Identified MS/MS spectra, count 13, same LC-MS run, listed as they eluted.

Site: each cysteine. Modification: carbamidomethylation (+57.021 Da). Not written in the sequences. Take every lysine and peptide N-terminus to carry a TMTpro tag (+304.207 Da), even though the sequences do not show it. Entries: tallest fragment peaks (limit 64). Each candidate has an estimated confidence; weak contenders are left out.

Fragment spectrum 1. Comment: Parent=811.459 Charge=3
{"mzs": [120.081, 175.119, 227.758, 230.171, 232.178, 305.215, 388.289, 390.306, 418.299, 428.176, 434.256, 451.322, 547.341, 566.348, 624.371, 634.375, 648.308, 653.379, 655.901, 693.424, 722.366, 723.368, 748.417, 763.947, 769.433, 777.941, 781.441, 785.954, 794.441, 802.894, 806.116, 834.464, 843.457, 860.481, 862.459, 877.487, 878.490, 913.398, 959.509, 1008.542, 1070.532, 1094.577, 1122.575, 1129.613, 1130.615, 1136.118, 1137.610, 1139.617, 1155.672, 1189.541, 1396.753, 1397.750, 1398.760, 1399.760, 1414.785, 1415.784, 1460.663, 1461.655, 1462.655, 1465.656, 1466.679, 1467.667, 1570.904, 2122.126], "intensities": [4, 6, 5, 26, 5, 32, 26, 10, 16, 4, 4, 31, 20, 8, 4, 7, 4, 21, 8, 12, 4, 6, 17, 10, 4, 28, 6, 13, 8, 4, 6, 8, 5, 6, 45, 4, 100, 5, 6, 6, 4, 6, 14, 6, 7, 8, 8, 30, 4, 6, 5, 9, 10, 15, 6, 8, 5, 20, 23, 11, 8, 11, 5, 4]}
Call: LESNNPYKPQSDK (99%)
Modified residues: only the fixed ones
Chemical formula: C89[13C]21H177N21[15N]6O33
Protein's organism: Homo sapiens
What each peak is:
451.322	y1
566.348	y2
653.379	y3
781.441	y4
878.490	y5
655.901	y6^2
1570.904	y8
785.954	y8^2
418.299	b1
547.341	b2
634.375	b3
748.417	b4
862.459	b5
959.509	b6
1122.575	b7
777.941	b8^2
860.481	y5-H2O
834.464	y9-NH3^2
769.433	b8-NH3^2
390.306	a1
1094.577	a7
428.176	internal PQSD
693.424	internal PYK
305.215	whole tag

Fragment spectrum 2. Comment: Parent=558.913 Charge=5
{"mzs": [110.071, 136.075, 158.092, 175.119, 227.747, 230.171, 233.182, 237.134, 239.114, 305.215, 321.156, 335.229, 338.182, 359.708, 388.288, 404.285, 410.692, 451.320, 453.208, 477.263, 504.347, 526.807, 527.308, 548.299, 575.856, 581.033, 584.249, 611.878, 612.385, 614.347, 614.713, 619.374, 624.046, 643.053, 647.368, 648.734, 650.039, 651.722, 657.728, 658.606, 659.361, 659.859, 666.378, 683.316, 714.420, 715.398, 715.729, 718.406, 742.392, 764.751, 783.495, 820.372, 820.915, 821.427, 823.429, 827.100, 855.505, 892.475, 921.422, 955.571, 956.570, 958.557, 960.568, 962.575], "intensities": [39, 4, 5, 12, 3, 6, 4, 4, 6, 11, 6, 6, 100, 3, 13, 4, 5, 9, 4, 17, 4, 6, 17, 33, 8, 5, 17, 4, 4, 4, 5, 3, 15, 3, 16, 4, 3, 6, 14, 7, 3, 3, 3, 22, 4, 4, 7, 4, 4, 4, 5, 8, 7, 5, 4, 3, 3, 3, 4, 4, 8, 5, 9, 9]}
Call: GDAVAKASKETHVMDYR (99%)
Modified residues: only the fixed ones
Chemical formula: C103[13C]21H203N27[15N]6O36S
Protein's organism: Homo sapiens
What each peak is:
175.119	y1
338.182	y2
453.208	y3
584.249	y4
683.316	y5
820.372	y6
410.692	y6^2
921.422	y7
820.915	y11^2
715.398	y13^3
477.263	b2
548.299	b3
647.368	b4
718.406	b5
575.856	b6^2
581.033	b9^3
624.046	b10^3
657.728	b11^3
158.092	y1-NH3
321.156	y2-NH3
619.374	a4
237.134	internal HV
239.114	internal TH
504.347	internal AK
110.071	Imm-H
136.075	Imm-Y
305.215	whole tag
715.729	y13^3+i

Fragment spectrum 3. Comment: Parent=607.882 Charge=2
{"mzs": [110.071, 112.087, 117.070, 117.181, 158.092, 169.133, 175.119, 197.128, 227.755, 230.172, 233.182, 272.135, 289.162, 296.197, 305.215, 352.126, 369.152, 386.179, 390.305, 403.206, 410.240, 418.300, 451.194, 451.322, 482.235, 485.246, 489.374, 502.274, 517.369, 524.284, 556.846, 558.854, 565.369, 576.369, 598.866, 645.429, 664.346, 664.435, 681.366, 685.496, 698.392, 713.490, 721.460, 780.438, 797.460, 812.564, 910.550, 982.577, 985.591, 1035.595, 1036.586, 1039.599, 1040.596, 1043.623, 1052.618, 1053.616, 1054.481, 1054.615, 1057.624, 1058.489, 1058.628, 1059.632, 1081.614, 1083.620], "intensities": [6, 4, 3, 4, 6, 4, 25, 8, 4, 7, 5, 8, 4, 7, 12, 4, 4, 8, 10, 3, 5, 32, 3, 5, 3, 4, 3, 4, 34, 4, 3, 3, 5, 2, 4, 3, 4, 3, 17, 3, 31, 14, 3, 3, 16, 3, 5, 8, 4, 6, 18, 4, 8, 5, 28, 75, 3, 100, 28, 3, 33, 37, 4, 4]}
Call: LVPVVNNR (99%)
Modified residues: only the fixed ones
Chemical formula: C48[13C]7H96N14[15N]2O14
Protein's organism: Homo sapiens
What each peak is:
175.119	y1
289.162	y2
403.206	y3
502.274	y4
698.392	y6
797.460	y7
418.300	b1
517.369	b2
713.490	b4
812.564	b5
158.092	y1-NH3
272.135	y2-NH3
386.179	y3-NH3
485.246	y4-NH3
681.366	y6-NH3
780.438	y7-NH3
390.305	a1
489.374	a2
685.496	a4
296.197	internal VPV
410.240	internal PVVN
524.284	internal PVVNN
112.087	Imm-R-NH3
305.215	whole tag

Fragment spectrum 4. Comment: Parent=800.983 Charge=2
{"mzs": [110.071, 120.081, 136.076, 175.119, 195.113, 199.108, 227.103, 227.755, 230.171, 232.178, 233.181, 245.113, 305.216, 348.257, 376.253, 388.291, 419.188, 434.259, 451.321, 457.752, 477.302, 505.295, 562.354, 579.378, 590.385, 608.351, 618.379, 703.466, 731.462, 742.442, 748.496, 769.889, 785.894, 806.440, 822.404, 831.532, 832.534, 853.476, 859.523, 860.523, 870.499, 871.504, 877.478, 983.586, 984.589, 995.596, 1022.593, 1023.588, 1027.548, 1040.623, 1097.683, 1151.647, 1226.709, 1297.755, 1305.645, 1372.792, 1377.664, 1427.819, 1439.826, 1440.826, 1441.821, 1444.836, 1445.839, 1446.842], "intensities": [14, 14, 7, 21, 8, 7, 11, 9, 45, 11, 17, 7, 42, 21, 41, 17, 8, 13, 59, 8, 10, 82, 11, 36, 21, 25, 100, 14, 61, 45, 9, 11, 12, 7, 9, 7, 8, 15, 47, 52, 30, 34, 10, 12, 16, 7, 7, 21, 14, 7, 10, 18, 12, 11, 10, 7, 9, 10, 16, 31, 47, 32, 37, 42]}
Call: AELIQYQK (99%)
Modified residues: only the fixed ones
Chemical formula: C61[13C]14H123N13[15N]4O20
Protein's organism: Homo sapiens
What each peak is:
451.321	y1
579.378	y2
742.442	y3
870.499	y4
983.586	y5
376.253	b1
505.295	b2
618.379	b3
731.462	b4
859.523	b5
1022.593	b6
562.354	y2-NH3
853.476	y4-NH3
348.257	a1
477.302	a2
590.385	a3
703.466	a4
831.532	a5
136.076	Imm-Y
305.216	whole tag

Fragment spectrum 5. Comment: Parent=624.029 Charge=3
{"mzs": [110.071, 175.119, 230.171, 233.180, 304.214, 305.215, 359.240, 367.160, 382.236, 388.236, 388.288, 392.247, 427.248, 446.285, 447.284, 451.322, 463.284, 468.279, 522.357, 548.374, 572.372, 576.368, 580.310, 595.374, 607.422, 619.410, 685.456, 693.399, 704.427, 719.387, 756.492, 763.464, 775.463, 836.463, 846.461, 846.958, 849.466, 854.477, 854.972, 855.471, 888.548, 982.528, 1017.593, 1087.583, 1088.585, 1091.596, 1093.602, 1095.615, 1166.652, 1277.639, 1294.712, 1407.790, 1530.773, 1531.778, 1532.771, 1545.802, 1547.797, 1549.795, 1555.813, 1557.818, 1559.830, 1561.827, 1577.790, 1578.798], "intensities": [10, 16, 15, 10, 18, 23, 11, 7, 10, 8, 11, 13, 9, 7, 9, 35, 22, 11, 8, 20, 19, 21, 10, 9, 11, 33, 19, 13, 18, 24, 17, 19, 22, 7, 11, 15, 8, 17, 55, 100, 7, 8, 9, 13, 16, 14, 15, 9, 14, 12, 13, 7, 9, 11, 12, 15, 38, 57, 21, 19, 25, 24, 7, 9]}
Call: SALQALEMDRK (99%)
Modified residues: only the fixed ones
Chemical formula: C68[13C]14H142N18[15N]4O24S
Protein's organism: Homo sapiens
What each peak is:
451.322	y1
607.422	y2
304.214	y2^2
427.248	y4^2
982.528	y5
1095.615	y6
1166.652	y7
1294.712	y8
1407.790	y9
392.247	b1
463.284	b2
576.368	b3
704.427	b4
775.463	b5
888.548	b6
1017.593	b7
836.463	y4-NH3
548.374	a3
305.215	whole tag

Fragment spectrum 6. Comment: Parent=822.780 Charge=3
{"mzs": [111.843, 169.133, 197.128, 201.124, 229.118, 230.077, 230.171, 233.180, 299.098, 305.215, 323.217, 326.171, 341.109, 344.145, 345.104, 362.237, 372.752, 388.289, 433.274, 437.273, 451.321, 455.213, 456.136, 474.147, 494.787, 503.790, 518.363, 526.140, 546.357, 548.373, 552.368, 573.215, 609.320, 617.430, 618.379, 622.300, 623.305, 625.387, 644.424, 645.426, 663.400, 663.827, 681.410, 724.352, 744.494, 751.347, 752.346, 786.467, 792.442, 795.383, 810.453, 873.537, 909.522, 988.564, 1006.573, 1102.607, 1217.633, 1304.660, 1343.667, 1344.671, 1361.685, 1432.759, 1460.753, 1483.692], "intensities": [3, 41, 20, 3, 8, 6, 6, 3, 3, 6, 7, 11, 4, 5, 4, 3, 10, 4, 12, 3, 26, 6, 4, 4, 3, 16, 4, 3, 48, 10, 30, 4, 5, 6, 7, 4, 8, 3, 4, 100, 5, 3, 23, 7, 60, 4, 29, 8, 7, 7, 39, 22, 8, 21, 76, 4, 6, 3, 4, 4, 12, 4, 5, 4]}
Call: GALVVEDNDSGVPVEETK (99%)
Modified residues: only the fixed ones
Chemical formula: C94[13C]14H178N22[15N]4O38
Protein's organism: Homo sapiens
What each peak is:
451.321	y1
552.368	y2
681.410	y3
810.453	y4
909.522	y5
1006.573	y6
503.790	y6^2
362.237	b1
433.274	b2
546.357	b3
645.426	b4
744.494	b5
873.537	b6
988.564	b7
1102.607	b8
1217.633	b9
1304.660	b10
1361.685	b11
1460.753	b12
663.400	y3-H2O
792.442	y4-H2O
494.787	y6-H2O^2
1343.667	b11-H2O
1344.671	b11-NH3
518.363	a3
617.430	a4
1432.759	a12
169.133	internal VP-CO
197.128	internal VP
201.124	internal VE-CO
229.118	internal VE
230.077	internal DN
326.171	internal PVE
344.145	internal VED
345.104	internal DND
455.213	internal PVEE
474.147	internal EDND
305.215	whole tag

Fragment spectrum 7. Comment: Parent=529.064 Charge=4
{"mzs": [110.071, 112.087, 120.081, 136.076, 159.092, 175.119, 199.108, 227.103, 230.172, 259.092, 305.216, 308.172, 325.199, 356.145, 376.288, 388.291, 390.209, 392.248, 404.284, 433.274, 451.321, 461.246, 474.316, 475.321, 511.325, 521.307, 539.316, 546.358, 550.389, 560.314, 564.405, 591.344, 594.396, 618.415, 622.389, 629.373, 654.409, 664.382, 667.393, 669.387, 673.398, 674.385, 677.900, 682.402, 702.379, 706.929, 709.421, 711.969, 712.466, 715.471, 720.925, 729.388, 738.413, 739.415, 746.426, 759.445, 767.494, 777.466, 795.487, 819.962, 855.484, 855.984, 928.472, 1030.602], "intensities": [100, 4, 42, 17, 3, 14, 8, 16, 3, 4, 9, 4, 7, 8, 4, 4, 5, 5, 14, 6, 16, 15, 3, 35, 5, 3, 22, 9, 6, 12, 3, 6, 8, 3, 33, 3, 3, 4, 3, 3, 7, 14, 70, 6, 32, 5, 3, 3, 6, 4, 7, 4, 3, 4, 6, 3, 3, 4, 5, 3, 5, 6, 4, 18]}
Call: VAFHPARPFLLVASQR (99%)
Modified residues: only the fixed ones
Chemical formula: C93[13C]7H158N26[15N]2O22
Protein's organism: Homo sapiens
What each peak is:
175.119	y1
390.209	y3
461.246	y4
560.314	y5
673.398	y6
1030.602	y9
629.373	y11^2
677.900	y12^2
746.426	y13^2
819.962	y14^2
855.484	y15^2
404.284	b1
475.321	b2
622.389	b3
759.445	b4
664.382	b9^2
720.925	b10^2
777.466	b11^2
669.387	y12-NH3^2
376.288	a1
594.396	a3
325.199	internal PAR
682.402	internal PARPFL
110.071	Imm-H
112.087	Imm-R-NH3
120.081	Imm-F
305.216	whole tag
855.984	y15^2+i

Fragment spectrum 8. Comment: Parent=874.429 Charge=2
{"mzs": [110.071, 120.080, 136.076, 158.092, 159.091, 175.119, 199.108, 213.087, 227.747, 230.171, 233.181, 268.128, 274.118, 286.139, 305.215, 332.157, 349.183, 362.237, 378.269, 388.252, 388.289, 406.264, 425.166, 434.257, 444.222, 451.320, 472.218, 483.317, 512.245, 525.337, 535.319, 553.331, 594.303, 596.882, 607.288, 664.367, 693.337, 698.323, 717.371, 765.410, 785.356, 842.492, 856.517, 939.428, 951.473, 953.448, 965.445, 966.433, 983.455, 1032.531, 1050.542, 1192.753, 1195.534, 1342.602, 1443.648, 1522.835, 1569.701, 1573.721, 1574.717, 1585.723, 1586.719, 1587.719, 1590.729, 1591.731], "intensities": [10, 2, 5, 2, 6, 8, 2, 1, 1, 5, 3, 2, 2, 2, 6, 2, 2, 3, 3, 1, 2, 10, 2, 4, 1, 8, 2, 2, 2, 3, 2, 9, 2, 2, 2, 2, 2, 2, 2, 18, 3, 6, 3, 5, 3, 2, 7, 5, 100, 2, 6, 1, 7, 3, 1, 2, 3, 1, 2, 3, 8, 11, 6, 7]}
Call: TFPDPTSWYSSR (90%)
Modified residues: only the fixed ones
Chemical formula: C74[13C]7H115N17[15N]2O24
Protein's organism: Homo sapiens
What each peak is:
175.119	y1
349.183	y3
512.245	y4
698.323	y5
785.356	y6
983.455	y8
1195.534	y10
1342.602	y11
406.264	b1
553.331	b2
765.410	b4
1050.542	b7
158.092	y1-NH3
332.157	y3-NH3
965.445	y8-H2O
966.433	y8-NH3
535.319	b2-H2O
1032.531	b7-H2O
378.269	a1
525.337	a2
199.108	internal PT
213.087	internal PD
268.128	internal PTS-H2O
274.118	internal SW
286.139	internal PTS
472.218	internal PTSW
120.080	Imm-F
136.076	Imm-Y
159.091	Imm-W
305.215	whole tag

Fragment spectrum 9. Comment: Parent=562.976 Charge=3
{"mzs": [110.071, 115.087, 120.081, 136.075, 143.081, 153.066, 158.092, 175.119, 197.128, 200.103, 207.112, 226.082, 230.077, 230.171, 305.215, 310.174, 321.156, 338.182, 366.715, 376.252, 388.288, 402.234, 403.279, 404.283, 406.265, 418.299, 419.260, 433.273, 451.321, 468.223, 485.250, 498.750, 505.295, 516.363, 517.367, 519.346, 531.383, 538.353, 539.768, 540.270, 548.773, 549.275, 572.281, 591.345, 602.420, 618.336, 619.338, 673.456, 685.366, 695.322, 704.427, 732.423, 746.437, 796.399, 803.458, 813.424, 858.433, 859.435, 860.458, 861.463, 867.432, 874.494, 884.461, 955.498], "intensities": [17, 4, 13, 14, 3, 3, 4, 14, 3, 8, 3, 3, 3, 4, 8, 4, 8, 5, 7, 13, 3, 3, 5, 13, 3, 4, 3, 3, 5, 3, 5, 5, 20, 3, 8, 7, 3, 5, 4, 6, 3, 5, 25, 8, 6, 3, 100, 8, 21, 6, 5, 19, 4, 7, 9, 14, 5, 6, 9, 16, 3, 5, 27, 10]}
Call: AENLAAQLSFYR (99%)
Modified residues: only the fixed ones
Chemical formula: C70[13C]7H120N18[15N]2O22
Protein's organism: Homo sapiens
What each peak is:
175.119	y1
338.182	y2
485.250	y3
572.281	y4
685.366	y5
813.424	y6
884.461	y7
955.498	y8
376.252	b1
505.295	b2
619.338	b3
732.423	b4
803.458	b5
874.494	b6
158.092	y1-NH3
321.156	y2-NH3
468.223	y3-NH3
796.399	y6-NH3
867.432	y7-NH3
591.345	a3
704.427	a4
115.087	internal AA-CO
143.081	internal AA
200.103	internal AQ
120.081	Imm-F
136.075	Imm-Y
305.215	whole tag

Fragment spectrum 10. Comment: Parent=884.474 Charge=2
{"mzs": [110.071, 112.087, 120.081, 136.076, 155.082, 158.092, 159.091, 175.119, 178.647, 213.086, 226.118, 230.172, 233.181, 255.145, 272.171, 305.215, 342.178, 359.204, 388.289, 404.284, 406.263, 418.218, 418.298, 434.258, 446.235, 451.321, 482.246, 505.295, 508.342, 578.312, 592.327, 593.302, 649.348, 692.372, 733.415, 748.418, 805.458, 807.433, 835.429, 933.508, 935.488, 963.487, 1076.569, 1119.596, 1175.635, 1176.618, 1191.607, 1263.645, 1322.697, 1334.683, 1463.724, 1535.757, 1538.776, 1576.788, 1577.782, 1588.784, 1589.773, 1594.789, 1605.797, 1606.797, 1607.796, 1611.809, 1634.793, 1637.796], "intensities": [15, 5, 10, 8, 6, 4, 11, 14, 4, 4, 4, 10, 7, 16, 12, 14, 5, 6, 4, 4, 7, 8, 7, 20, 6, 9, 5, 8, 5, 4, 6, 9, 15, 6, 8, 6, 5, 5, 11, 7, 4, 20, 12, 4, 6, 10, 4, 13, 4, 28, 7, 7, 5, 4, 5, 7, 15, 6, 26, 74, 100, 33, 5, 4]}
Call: EASGWQLVFSSPR (99%)
Modified residues: only the fixed ones
Chemical formula: C74[13C]7H123N19[15N]2O23
Protein's organism: Homo sapiens
What each peak is:
175.119	y1
272.171	y2
359.204	y3
446.235	y4
593.302	y5
692.372	y6
805.458	y7
933.508	y8
1119.596	y9
1176.618	y10
1263.645	y11
1334.683	y12
434.258	b1
505.295	b2
592.327	b3
649.348	b4
835.429	b5
963.487	b6
1076.569	b7
1175.635	b8
1322.697	b9
158.092	y1-NH3
255.145	y2-NH3
342.178	y3-NH3
1576.788	b12-NH3
406.263	a1
807.433	a5
935.488	a6
112.087	Imm-R-NH3
120.081	Imm-F
159.091	Imm-W
305.215	whole tag
1577.782	b12-NH3+i

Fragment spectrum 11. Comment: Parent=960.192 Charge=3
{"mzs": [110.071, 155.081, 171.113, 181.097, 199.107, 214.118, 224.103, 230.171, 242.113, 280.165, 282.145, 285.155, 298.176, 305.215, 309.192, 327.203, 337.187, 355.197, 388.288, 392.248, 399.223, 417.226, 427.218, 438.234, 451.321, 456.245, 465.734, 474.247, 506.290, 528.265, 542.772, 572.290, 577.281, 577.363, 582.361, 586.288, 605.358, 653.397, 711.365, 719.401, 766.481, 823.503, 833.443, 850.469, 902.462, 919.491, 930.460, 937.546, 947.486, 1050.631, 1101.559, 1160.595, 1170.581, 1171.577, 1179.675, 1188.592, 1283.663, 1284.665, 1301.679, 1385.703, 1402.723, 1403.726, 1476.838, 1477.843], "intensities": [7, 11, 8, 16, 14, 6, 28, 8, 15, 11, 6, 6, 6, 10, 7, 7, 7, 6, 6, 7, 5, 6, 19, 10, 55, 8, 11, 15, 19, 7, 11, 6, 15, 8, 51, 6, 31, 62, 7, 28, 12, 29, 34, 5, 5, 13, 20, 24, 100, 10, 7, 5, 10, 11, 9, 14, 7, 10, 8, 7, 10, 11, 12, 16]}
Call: SNVNNNPGSITPTVELNGLAMK (99%)
Modified residues: only the fixed ones
Chemical formula: C111[13C]14H210N30[15N]4O40S
Protein's organism: Homo sapiens
What each peak is:
451.321	y1
582.361	y2
653.397	y3
327.203	y3^2
766.481	y4
823.503	y5
937.546	y6
1050.631	y7
1179.675	y8
1476.838	y11
392.248	b1
506.290	b2
605.358	b3
719.401	b4
833.443	b5
947.486	b6
1101.559	b8
1188.592	b9
1301.679	b10
1402.723	b11
930.460	b6-NH3
1170.581	b9-H2O
1171.577	b9-NH3
1283.663	b10-H2O
1385.703	b11-NH3
577.363	a3
919.491	a6
1160.595	a9
155.081	internal PG
171.113	internal GL
181.097	internal TP-H2O
199.107	internal TP
214.118	internal NV
224.103	internal PGS-H2O
242.113	internal PGS
280.165	internal PTV-H2O
285.155	internal LNG
298.176	internal PTV
355.197	internal PGSI
399.223	internal SITP
427.218	internal PTVE
456.245	internal VELN
305.215	whole tag
1284.665	b10-H2O+i
1403.726	b11+i
1477.843	y11+i

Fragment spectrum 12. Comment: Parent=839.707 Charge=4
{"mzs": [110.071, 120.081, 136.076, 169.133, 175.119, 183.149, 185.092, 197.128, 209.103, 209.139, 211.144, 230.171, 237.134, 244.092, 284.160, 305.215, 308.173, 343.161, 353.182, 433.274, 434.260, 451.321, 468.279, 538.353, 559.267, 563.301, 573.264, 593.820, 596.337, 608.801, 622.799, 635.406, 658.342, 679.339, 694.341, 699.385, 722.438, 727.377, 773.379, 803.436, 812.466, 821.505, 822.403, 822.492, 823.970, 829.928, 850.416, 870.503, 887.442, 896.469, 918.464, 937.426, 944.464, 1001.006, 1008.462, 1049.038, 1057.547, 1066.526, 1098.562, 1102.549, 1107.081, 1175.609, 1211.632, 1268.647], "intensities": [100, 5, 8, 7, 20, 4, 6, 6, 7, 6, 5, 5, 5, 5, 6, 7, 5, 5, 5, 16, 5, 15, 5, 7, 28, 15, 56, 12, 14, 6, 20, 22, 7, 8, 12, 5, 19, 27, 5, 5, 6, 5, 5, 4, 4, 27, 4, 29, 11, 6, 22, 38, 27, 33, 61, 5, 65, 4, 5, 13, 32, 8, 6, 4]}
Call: QPSWDPSPVSSTVPAPSPLSAAAVSPSK (90%)
Modified residues: only the fixed ones
Chemical formula: C138[13C]14H241N33[15N]4O47
Protein's organism: Homo sapiens
What each peak is:
451.321	y1
538.353	y2
635.406	y3
722.438	y4
821.505	y5
433.274	b1
803.436	b4
918.464	b5
1102.549	b7
305.215	whole tag
Likely also present: EEMQDAHVILNDITEECRPPSSLITR, 4+, precursor 840.17. Ions: y1 175.119, b2 563.301, b3 694.341, b4 822.403, y8 870.503, b5 937.426, b6 1008.462

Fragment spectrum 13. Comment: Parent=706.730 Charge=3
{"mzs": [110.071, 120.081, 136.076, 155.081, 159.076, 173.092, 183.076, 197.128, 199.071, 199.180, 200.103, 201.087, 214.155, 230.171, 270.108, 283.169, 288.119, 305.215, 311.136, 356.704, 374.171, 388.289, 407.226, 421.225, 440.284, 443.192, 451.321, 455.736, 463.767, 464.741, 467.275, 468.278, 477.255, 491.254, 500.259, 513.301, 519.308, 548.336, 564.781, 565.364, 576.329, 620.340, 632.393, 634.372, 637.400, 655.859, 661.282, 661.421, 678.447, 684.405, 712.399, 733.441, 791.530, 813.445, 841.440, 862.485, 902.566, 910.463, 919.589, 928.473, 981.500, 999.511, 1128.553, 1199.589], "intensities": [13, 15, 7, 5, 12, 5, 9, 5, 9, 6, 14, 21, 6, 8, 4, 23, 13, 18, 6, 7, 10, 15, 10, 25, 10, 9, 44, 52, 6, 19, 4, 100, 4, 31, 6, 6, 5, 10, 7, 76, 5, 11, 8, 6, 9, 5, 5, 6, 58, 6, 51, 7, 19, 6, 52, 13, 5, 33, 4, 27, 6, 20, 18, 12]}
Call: YPFESAEAQLLNK (99%)
Modified residues: only the fixed ones
Chemical formula: C85[13C]14H154N18[15N]4O28
Protein's organism: Homo sapiens
What each peak is:
451.321	y1
565.364	y2
678.447	y3
791.530	y4
919.589	y5
468.278	b1
712.399	b3
841.440	b4
928.473	b5
999.511	b6
1128.553	b7
1199.589	b8
548.336	y2-NH3
661.421	y3-NH3
902.566	y5-NH3
910.463	b5-H2O
981.500	b6-H2O
440.284	a1
684.405	a3
813.445	a4
159.076	internal SA
173.092	internal AE-CO
183.076	internal AE-H2O
200.103	internal AQ
201.087	internal AE
270.108	internal ESA-H2O
288.119	internal ESA
374.171	internal PFE
661.282	internal PFESAE
120.081	Imm-F
136.076	Imm-Y
305.215	whole tag

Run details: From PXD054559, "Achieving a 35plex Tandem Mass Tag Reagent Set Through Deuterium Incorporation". Species: Homo sapiens. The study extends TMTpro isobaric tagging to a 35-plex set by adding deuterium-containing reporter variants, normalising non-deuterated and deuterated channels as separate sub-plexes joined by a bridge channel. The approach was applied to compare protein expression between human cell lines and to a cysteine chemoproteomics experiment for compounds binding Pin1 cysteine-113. Recorded for this sample: material: cells. Digestion was done with trypsin. Fragmented using HCD.